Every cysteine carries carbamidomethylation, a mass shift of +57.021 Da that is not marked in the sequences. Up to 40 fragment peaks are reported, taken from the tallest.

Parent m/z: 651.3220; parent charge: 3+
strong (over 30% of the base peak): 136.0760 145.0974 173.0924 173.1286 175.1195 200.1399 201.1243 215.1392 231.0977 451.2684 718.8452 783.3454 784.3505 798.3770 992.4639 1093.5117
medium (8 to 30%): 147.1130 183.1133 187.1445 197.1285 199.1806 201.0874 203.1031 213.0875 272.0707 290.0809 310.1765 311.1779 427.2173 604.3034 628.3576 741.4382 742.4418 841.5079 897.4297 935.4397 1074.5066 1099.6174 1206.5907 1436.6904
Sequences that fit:
1. TAETLTELTGHTMDIYR (confidence 99%)
Modifications: none
Monoisotopic mass: 1950.9357 Da
Error: +4.3 ppm
Bond coverage: 9 of 16
Observed mass: 1950.944 Da
Order not shown by the fragments: T1-A2, E3-L5, T6-E7, T12-D14, I15-Y16
Matched peaks: 145.0974 a2, 173.0924 b2, 1093.5117 y9, 992.4639 y8, 136.0760 imm Y, 231.0977 internal ET, 451.2684 y3, 798.3770 y6, 175.1195 y1, 215.1392 internal TL, 718.8452 y12 2+, 935.4397 y7, 1206.5907 y10, 213.0875 internal ET-H2O, 187.1445 internal TL-CO, 203.1031 internal ET-CO, 197.1285 internal TL-H2O, 201.0874 internal AE, 1436.6904 y12

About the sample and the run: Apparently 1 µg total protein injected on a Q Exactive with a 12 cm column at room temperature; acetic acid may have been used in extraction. Proteins were cut into peptides with trypsin. Ions fragmented via HCD.